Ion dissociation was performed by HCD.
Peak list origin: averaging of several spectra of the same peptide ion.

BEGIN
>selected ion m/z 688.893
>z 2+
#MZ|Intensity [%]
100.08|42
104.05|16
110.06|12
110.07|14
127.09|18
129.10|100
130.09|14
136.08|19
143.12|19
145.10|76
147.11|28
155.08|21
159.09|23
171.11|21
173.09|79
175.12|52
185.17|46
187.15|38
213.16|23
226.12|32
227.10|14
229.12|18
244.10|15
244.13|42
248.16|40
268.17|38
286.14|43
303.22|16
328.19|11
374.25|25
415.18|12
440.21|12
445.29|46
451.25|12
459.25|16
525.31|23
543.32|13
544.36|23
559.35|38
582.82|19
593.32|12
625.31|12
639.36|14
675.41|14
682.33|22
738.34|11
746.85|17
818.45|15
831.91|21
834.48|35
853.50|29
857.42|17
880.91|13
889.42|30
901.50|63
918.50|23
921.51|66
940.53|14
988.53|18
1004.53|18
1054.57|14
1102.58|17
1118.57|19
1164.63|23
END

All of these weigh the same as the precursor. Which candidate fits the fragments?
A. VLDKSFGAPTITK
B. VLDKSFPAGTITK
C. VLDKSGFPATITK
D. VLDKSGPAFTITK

(A)

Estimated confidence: 99%
Identified fragments: 129.10 [y1-H2O]; 130.09 [y1-NH3]; 147.11 [y1]; 185.17 [a2]; 213.16 [b2]; 226.12 [internal GAP]; 248.16 [y2]; 328.19 [b3]; 525.31 [y10^2]; 543.32 [b5]; 559.35 [y5]; 582.82 [y11^2]; 639.36 [y12^2]; 818.45 [b8]; 834.48 [y8]; 921.51 [y9]; 1164.63 [y11]